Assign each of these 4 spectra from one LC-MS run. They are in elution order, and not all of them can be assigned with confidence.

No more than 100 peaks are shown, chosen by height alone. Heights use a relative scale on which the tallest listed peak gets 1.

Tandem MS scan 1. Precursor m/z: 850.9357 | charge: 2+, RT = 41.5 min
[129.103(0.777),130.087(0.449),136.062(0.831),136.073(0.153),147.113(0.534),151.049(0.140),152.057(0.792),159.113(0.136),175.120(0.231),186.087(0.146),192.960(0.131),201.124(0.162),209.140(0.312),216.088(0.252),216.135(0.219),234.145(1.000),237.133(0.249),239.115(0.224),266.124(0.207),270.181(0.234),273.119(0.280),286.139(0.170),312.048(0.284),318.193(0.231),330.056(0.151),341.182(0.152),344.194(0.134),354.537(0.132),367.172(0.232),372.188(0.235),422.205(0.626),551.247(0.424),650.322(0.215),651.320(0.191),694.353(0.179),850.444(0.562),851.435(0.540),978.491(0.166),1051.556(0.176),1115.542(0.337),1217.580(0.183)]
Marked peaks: 129.103: y1-H2O; 130.087: y1-NH3; 147.113: y1; 159.113: a2; 216.135: y2-H2O; 234.145: y2; 273.119: internal SQG; 286.139: internal VEG; 344.194: a4; 367.172: internal THQ; 372.188: b4; 422.205: y4; 551.247: y5; 650.322: y6; 978.491: y9; 1051.556: b10; 1115.542: y10
Assignment: VSQGITHQSIVEGMSK [0.99]

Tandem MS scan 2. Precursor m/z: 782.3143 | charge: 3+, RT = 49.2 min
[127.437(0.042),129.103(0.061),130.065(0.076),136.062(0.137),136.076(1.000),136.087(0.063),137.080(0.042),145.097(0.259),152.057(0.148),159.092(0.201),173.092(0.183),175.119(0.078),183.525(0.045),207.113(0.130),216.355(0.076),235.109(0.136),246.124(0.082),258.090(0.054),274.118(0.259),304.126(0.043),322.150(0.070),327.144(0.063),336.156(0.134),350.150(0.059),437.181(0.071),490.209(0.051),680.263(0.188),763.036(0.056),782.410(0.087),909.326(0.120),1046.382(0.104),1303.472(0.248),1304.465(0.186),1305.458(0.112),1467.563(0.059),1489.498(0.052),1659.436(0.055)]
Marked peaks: 136.076: immonium Y; 137.080: immonium Y M+1; 145.097: a2; 159.092: immonium W; 173.092: b2; 175.119: y1; 207.113: internal AY-CO; 235.109: internal AY; 246.124: internal SW-CO; 258.090: internal PC(cam); 274.118: internal SW; 336.156: b3; 350.150: internal WY; 437.181: internal SWY; 680.263: y5; 909.326: y7; 1046.382: y8; 1303.472: y10; 1304.465: y10 M+1; 1305.458: y10 M+2
Assignment: TAYASWYAQPC(cam)HNDC(cam)C(cam)QGR [0.90]

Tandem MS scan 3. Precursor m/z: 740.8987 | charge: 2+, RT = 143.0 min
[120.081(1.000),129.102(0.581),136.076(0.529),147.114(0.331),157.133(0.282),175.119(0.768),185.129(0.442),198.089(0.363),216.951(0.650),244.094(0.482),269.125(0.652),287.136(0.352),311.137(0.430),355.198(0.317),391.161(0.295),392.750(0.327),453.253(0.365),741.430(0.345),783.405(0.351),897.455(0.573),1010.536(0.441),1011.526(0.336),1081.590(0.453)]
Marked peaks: 120.081: immonium F; 157.133: internal AL-CO; 175.119: y1; 185.129: internal AL; 198.089: b2-H2O; 269.125: b3-H2O; 287.136: b3; 453.253: b5-H2O; 783.405: y6; 897.455: y7; 1010.536: y8; 1081.590: y9
Assignment: QSALALNFFSQVR [0.99]

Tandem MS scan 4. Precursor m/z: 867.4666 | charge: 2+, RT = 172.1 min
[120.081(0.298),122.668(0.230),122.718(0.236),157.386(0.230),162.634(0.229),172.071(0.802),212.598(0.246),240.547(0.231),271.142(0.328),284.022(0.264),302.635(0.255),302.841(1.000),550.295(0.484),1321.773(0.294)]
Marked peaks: 120.081: immonium F; 172.071: b2; 271.142: b3; 550.295: y6
Assignment: GNVVDM(ox)AVGVIIGAAFGK [0.60]

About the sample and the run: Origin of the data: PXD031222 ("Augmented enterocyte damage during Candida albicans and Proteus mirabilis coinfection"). Species listed for the study: Candida albicans and Proteus mirabilis HI4320. The sample: strain: HI4320; medium: KBM cell culture medium; treatment: none (unconditioned medium); time: 5 h. The sample was digested using trypsin. The instrument in this experiment was Q Exactive HF.